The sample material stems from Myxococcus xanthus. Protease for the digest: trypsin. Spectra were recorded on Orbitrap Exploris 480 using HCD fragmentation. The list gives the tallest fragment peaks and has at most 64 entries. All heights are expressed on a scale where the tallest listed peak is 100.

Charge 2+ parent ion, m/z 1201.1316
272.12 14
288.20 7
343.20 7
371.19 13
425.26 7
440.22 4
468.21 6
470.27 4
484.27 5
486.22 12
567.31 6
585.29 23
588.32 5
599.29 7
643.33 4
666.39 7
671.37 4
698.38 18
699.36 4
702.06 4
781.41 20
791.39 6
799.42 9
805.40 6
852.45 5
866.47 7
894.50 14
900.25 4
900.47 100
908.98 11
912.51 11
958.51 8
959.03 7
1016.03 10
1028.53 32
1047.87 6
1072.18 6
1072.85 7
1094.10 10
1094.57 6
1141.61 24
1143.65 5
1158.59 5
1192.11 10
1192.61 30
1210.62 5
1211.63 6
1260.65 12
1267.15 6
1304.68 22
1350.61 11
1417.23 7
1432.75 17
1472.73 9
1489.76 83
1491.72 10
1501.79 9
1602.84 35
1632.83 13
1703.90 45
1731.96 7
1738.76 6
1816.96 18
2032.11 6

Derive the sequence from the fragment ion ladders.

The precursor at m/z 1201.1316 with charge 2+ has a neutral mass of 2400.249 Da.

The y ions, taken from the C-terminus, build up from water plus a proton (19.018):
y2 288.20: +269.18 = a gap (could be L/I + R, in either order)
y3 425.26: +137.06 = H
y4 588.32: +163.06 = Y
y? 900.47: +312.15 = a gap that this step does not resolve
y? 1028.53: +128.06 = Q
y? 1141.61: +113.08 = L/I
y? 1304.68: +163.07 = Y
y? 1432.75: +128.07 = Q
y? 1489.76: +57.01 = G
y? 1602.84: +113.08 = L/I
y? 1703.90: +101.06 = T
Delta (MH+ - last y): 697.36 = a gap that this step does not resolve

b series, N-terminal residue first, counted from a proton (1.007):
b? 272.12: +271.11 = a gap (could be D + R, in either order)
b? 371.19: +99.07 = V
b? 486.22: +115.03 = D
b? 585.29: +99.07 = V
b? 698.38: +113.09 = L/I
b? 799.42: +101.04 = T
b? 912.51: +113.09 = L/I
b? 1260.65: +348.14 = a gap that this step does not resolve
b? 1501.79: +241.14 = a gap (could be L/I + Q, in either order)

These steps get as far as (271.11 Da)VDVLTLGQYLQ(312.15 Da)YH(269.18 Da), leaving the gaps open. Mass does not tell L from I, so L stands for either.

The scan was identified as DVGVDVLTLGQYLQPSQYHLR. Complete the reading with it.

The gap of 271.11 is DVG, calculated 271.117.
The gap of 312.15 is PSQ, calculated 312.143.
The gap of 269.18 is LR, calculated 269.185.
Its calculated mass is 2400.244 Da, and the precursor gives 2400.249.

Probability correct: 99%
Peaks accounted for: {"272.12": "b3", "288.20": "y2", "343.20": "a4", "371.19": "b4", "425.26": "y3", "468.21": "b5-H2O", "486.22": "b5", "585.29": "b6", "588.32": "y4", "698.38": "b7", "699.36": "y5-NH3", "781.41": "b8-H2O", "799.42": "b8", "852.45": "y14 2+", "894.50": "b9-H2O", "900.47": "y7", "908.98": "y15 2+", "912.51": "b9", "958.51": "y16 2+", "1016.03": "y17 2+", "1028.53": "y8", "1141.61": "y9", "1192.11": "precursor-H2O 2+", "1192.61": "precursor-NH3 2+", "1260.65": "b12", "1304.68": "y10", "1432.75": "y11", "1472.73": "y12-NH3", "1489.76": "y12", "1501.79": "b14", "1602.84": "y13", "1703.90": "y14", "1816.96": "y15"}